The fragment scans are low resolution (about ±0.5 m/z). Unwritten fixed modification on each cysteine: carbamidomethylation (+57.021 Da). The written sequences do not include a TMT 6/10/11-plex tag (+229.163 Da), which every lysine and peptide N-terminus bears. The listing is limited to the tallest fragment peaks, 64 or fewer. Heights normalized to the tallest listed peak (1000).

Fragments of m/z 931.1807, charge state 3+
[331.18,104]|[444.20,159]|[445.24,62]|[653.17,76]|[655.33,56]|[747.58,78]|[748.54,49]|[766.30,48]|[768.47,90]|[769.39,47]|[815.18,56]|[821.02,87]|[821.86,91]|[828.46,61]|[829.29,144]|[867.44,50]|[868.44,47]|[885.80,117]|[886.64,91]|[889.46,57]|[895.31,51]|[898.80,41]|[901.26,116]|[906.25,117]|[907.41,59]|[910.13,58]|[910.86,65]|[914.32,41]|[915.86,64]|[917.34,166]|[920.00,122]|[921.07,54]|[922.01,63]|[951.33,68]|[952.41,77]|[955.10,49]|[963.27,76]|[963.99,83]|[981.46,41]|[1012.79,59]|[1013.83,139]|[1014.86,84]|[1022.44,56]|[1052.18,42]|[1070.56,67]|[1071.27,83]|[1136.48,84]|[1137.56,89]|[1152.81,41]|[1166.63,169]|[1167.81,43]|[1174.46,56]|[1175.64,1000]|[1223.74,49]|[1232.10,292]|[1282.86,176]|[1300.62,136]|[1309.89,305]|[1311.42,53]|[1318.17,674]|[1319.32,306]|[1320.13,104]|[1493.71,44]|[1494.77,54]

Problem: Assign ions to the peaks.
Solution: 653.17 y6, 766.30 y7 +I, 951.33 y9 +GQ, 1022.44 y10 +A, 1136.48 y11 +N, 1493.71 y12 +K, 747.58 y12(2+), 821.02 y13(2+) +F, 906.25 y15(2+) +GI, 1012.79 y17(2+) +VN, 331.18 b1 +T, 444.20 b2 +L, 655.33 b4 +PN, 768.47 b5 +L, 867.44 b6 +V, 981.46 b7 +N, 828.46 b11(2+), 885.80 b12(2+) +N, 1013.83 b15(2+) +AGQ, 1300.62 b21-NH3(2+) or b21-H2O(2+), 445.24 b2 iso1, 769.39 b5 iso1

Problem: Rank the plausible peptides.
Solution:
1. TLPNLVNGIFKNAGQICSSGSR (0.99)

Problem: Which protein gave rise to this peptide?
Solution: Magnesium-activated aldehyde dehydrogenase, cytosolic (ALD6, P54115), residues 290 to 311.

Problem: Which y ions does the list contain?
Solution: y6, y7, y9, y10, y11, y12, y13, y15 and y17.

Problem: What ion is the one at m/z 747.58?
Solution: The peak at m/z 747.58 is the ion y12(2+), which here means the last 12 residues (KNAGQICSSGSR), charge 2+.

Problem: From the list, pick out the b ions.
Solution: b1, b2, b4, b5, b6, b7, b11, b12 and b15.